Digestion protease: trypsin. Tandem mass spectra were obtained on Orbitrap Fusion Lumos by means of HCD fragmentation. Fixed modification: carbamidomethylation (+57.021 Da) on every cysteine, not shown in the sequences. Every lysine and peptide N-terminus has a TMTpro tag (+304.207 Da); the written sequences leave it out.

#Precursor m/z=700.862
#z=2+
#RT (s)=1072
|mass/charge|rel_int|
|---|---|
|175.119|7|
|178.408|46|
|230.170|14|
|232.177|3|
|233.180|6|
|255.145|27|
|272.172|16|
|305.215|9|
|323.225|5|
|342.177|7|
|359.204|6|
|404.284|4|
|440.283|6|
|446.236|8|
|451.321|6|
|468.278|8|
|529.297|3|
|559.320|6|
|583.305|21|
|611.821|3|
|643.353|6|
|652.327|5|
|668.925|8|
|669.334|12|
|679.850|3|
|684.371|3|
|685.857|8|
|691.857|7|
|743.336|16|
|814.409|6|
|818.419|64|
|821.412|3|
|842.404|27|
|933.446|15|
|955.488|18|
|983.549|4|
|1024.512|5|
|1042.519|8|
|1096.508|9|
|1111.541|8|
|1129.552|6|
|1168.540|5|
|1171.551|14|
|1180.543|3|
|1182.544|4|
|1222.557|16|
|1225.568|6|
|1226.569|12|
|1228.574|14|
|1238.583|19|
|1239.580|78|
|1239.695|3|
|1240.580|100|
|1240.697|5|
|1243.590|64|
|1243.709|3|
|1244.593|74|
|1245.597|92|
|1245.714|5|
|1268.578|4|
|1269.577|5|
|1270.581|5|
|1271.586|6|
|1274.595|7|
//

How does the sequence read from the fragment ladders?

A precursor at m/z 700.862 with charge 2+ means a neutral mass of 1399.709 Da.

Start at 19.018 (water plus a proton) and follow the y series from the C-terminus:
y1 175.119: +156.101 = R
y2 272.172: +97.053 = P
y3 359.204: +87.032 = S
y4 446.236: +87.032 = S
y5 559.320: +113.084 = L/I
y7 818.419: +259.099 = perhaps C(+57.02) + V, or M + Q (order unknown)
y8 933.446: +115.027 = D
Last y ion to whole peptide (MH+): 467.27 = Y with the terminal +304.21

We read the b series from the N-terminus, starting from a proton (1.007):
b1 468.278: +467.271 = Y with the terminal +304.21
b2 583.305: +115.027 = D
b3 743.336: +160.031 = C(+57.02)
b4 842.404: +99.068 = V
b5 955.488: +113.084 = L/I
b6 1042.519: +87.031 = S
b7 1129.552: +87.033 = S
Step from the final b ion to the whole peptide (MH+ - H2O): 253.15 = perhaps P + R (order unknown)

With a calculated mass of 1399.709 Da, YDCVISSPR is the matched peptide. These steps cannot tell L from I.

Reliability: near certain, 99%
Explained peaks: {"y1": 175.119, "y2": 272.172, "y3": 359.204, "y4": 446.236, "y5": 559.320, "y7": 818.419, "y8": 933.446, "b1": 468.278, "b2": 583.305, "b3": 743.336, "b4": 842.404, "b5": 955.488, "b6": 1042.519, "b7": 1129.552, "y2-NH3": 255.145, "y3-NH3": 342.177, "b6-H2O": 1024.512, "b7-H2O": 1111.541, "a1": 440.283, "a4": 814.409, "p-H2O^2+": 691.857, "tag ion": 305.215}